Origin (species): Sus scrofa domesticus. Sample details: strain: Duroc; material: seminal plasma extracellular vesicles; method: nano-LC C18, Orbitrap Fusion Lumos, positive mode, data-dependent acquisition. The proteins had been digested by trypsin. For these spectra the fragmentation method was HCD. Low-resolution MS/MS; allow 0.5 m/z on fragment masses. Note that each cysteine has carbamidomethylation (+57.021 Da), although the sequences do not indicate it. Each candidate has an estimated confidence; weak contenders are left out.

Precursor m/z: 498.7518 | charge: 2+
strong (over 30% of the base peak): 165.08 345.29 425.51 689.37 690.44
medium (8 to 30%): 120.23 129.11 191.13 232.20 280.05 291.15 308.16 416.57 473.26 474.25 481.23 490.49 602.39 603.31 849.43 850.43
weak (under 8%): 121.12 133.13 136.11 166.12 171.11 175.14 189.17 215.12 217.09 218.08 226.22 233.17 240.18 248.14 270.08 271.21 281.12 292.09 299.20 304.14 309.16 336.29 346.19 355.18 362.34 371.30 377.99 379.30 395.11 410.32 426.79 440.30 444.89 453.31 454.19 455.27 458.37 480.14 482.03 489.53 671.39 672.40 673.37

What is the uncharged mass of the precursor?
(m/z − 1.00728) × 2 = 995.489 Da.

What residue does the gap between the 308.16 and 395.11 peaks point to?
Observed 86.95, residue mass 87.03, matched to serine (S).

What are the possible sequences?
* FCSEKLGR [secure]

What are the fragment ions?
ion	m/z
y1	175.14
y2-NH3	215.12
y2	232.20
a2	280.05
b2	308.16
y3	345.29
b3	395.11
y7²⁺	425.51
y4	473.26
y4 M+1	474.25
y5	602.39
y6-H2O	671.39
y6-NH3	672.40
y6	689.37
y7	849.43

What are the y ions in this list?
y1, y2, y3, y4, y5, y6 and y7.

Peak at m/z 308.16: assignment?
Ion b2 is the peak at m/z 308.16: the first 2 residues (FC), charge 1+.

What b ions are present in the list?
b2 and b3.